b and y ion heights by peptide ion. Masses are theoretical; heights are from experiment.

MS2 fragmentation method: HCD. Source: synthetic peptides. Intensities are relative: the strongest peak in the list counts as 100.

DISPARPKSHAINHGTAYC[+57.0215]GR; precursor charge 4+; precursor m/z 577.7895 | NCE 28
229.118 (16.00) [b(2)] 316.150 (5.00) [b(3)] 392.171 (2.00) [y(3)]
452.879 (1.00) [y(12)(3+)] 461.203 (3.00) [y(8)(2+)] 508.939 (2.00) [b(14)(3+)]
518.225 (2.00) [y(9)(2+)] 527.946 (3.00) [b(15)(3+)] 545.294 (2.00) [b(10)(2+)]
555.234 (4.00) [y(4)] 561.629 (3.00) [b(16)(3+)] 574.767 (2.00) [y(10)(2+)]
610.285 (3.00) [y(11)(2+)] 626.271 (6.00) [y(5)] 632.652 (2.00) [y(17)(3+)]
665.003 (42.99) [y(18)(3+)] 694.013 (100.00) [y(19)(3+)] 722.331 (1.00) [y(13)(2+)]
727.319 (5.00) [y(6)] 762.905 (2.00) [b(14)(2+)] 784.341 (6.00) [y(7)]
921.400 (1.00) [y(8)]

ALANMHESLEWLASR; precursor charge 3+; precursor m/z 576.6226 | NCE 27
175.119 (2.00) [y(1)] 185.128 (18.99) [b(2)] 223.640 (2.00) [y(4)(2+)]
256.166 (2.00) [b(3)] 262.151 (6.00) [y(2)] 316.679 (4.00) [y(5)(2+)]
333.188 (30.00) [y(3)] 427.695 (1.00) [b(8)(2+)] 446.272 (25.00) [y(4)]
548.758 (2.00) [b(10)(2+)] 614.309 (11.00) [y(10)(2+)] 632.352 (26.00) [y(5)]
641.798 (3.00) [b(11)(2+)] 679.830 (5.00) [y(11)(2+)] 736.851 (9.00) [y(12)(2+)]
761.394 (12.00) [y(6)] 767.350 (2.00) [b(7)] 772.370 (100.00) [y(13)(2+)]
828.912 (6.00) [y(14)(2+)] 854.383 (5.00) [b(8)] 874.478 (2.00) [y(7)]
961.510 (5.00) [y(8)] 967.467 (5.00) [b(9)] 1090.553 (5.00) [y(9)]
1096.509 (16.00) [b(10)] 1227.612 (1.00) [y(10)] 1282.589 (3.00) [b(11)]

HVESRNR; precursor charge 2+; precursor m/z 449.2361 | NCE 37
175.119 (100.00) [y(1)] 237.135 (41.99) [b(2)] 532.295 (6.00) [y(4)]
661.338 (23.00) [y(5)] 760.406 (18.01) [y(6)]

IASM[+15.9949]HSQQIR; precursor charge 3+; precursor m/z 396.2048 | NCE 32
175.119 (30.00) [y(1)] 185.128 (14.00) [b(2)] 288.203 (8.00) [y(2)]
384.709 (56.98) [y(6)(2+)] 416.262 (14.00) [y(3)] 458.227 (11.00) [y(7)(2+)]
501.743 (16.00) [y(8)(2+)] 537.261 (30.00) [y(9)(2+)] 544.320 (27.00) [y(4)]
631.352 (100.00) [y(5)] 768.411 (56.01) [y(6)]

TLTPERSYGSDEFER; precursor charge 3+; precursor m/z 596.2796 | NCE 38
175.119 (41.99) [y(1)] 215.139 (47.00) [b(2)] 226.119 (4.00) [y(3)(2+)]
304.162 (3.00) [y(2)] 316.187 (5.00) [b(3)] 451.230 (20.00) [y(3)]
580.273 (37.01) [y(4)] 623.278 (18.99) [y(10)(2+)] 687.800 (11.00) [y(11)(2+)]
695.299 (7.00) [y(5)] 736.326 (100.00) [y(12)(2+)] 782.332 (6.00) [y(6)]
786.850 (60.99) [y(13)(2+)] 839.353 (16.00) [y(7)] 843.392 (4.00) [y(14)(2+)]
1002.416 (8.00) [y(8)] 1089.448 (16.00) [y(9)]

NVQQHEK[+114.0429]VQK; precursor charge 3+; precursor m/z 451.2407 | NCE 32
147.113 (100.00) [y(1)] 214.119 (36.01) [b(2)] 275.171 (40.99) [y(2)]
374.240 (27.00) [y(3)] 441.743 (46.00) [y(6)(2+)] 505.773 (15.00) [y(7)(2+)]
569.802 (40.99) [y(8)(2+)] 616.378 (41.99) [y(4)] 619.336 (48.00) [y(9)(2+)]
745.420 (68.99) [y(5)] 882.479 (70.02) [y(6)]